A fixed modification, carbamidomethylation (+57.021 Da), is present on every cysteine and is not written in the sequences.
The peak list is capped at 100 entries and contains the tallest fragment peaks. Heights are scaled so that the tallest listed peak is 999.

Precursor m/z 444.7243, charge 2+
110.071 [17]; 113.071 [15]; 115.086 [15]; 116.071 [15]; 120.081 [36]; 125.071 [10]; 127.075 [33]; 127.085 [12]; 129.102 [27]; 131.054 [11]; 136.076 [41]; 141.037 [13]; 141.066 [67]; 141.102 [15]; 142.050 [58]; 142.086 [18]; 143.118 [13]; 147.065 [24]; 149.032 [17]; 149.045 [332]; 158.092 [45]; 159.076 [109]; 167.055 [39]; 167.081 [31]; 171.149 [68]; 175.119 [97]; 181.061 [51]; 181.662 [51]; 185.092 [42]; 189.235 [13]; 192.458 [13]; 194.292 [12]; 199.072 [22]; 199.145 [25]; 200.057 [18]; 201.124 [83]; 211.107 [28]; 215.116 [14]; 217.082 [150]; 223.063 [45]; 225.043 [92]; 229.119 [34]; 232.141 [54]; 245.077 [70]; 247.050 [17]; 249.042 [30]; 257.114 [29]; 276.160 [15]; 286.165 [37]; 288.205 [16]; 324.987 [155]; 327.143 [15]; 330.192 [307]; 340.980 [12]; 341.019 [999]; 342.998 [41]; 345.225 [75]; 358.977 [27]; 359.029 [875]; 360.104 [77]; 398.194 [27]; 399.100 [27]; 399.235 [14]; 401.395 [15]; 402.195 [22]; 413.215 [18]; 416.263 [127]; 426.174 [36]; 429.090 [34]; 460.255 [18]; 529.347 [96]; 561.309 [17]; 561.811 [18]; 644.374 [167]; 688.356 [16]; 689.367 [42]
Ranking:
* DEDLAGLR (0.99)
Theoretical neutral mass: 887.4349 Da
Intensity explained: 17%
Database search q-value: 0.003
Protein match: Meromycolate extension acyl carrier protein (acpM, P9WQF3)
Position in protein: 61-68
Species: Mycobacterium tuberculosis
Measured neutral mass: 887.434 Da
Cleavage: one end was not made by the enzyme
Peak identities:
158.092,y1-NH3
175.119,y1
217.082,a2
245.077,b2
288.205,y2
345.225,y3
360.104,b3
399.235,y4-NH3
416.263,y4
529.347,y5
644.374,y6

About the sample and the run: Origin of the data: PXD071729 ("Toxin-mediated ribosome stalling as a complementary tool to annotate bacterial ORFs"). The biological material was derived from Mycobacterium tuberculosis H37Rv. Proteolysis: trypsin. The spectra were recorded on Orbitrap Eclipse.